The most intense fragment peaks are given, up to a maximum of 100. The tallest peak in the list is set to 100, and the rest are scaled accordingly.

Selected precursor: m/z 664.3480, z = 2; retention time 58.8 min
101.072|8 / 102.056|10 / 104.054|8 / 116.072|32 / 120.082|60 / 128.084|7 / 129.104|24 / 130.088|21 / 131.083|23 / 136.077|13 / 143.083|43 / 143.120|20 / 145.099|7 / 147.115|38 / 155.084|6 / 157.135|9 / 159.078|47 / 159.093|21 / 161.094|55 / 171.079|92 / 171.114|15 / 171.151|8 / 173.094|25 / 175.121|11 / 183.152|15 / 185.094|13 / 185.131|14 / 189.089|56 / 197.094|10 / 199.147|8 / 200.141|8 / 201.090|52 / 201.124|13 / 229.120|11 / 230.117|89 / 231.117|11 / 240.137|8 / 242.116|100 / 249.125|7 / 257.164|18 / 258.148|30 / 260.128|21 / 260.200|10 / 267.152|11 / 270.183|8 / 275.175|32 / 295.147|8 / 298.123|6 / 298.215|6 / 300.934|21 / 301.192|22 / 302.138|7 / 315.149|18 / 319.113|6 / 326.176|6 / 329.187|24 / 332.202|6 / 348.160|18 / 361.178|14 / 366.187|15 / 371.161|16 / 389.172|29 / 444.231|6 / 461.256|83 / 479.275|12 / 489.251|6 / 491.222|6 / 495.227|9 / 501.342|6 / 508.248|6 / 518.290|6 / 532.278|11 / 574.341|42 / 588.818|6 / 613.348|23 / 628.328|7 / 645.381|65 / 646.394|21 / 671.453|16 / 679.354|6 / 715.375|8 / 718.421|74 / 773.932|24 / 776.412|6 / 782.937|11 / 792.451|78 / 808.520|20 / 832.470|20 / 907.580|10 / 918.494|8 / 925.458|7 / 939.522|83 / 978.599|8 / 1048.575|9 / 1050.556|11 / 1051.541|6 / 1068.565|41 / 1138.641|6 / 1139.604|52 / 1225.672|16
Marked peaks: 147.115 (y1 +K); 275.175 (y2 +Q); 461.256 (y3 +W); 574.341 (y4 +L); 645.381 (y5 +A); 792.451 (y6 +F); 939.522 (y7 +F); 1068.565 (y8 +E); 1139.604 (y9 +A); 189.089 (b2 +ST); 260.128 (b3 +A); 389.172 (b4 +E); 129.104 (y1-H2O); 130.088 (y1-NH3); 257.164 (y2-H2O); 258.148 (y2-NH3); 444.231 (y3-NH3); 1050.556 (y8-H2O); 1051.541 (y8-NH3); 171.079 (b2-H2O); 242.116 (b3-H2O); 371.161 (b4-H2O); 161.094 (a2); 361.178 (a4); 145.099 (int. TA-CO); 155.084 (int. TA-H2O); 157.135 (int. AL-CO); 173.094 (int. TA); 185.131 (int. AL); 201.090 (int. AE); 267.152 (int. FF-CO); 295.147 (int. FF); 302.138 (int. TAE); 315.149 (int. WQ); 332.202 (int. FAL); 348.160 (int. AEF); 366.187 (int. FFA); 479.275 (int. FFAL); 495.227 (int. AEFF); 101.072 (imm Q); 102.056 (imm E); 120.082 (imm F); 159.093 (imm W)
First choice: STAEFFALWQK (99%)
Intensity explained: 60% | Precursor neutral mass: 1326.681 Da | Stretches of unproven order: S1-T2

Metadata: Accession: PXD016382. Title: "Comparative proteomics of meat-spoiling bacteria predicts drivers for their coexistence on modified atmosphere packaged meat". Recorded for this sample: material: bacterial cells; medium: meat simulation medium; time: exponential growth phase. The enzyme used for digestion was trypsin. Precursors were fragmented using HCD; instrument: Q Exactive HF-X.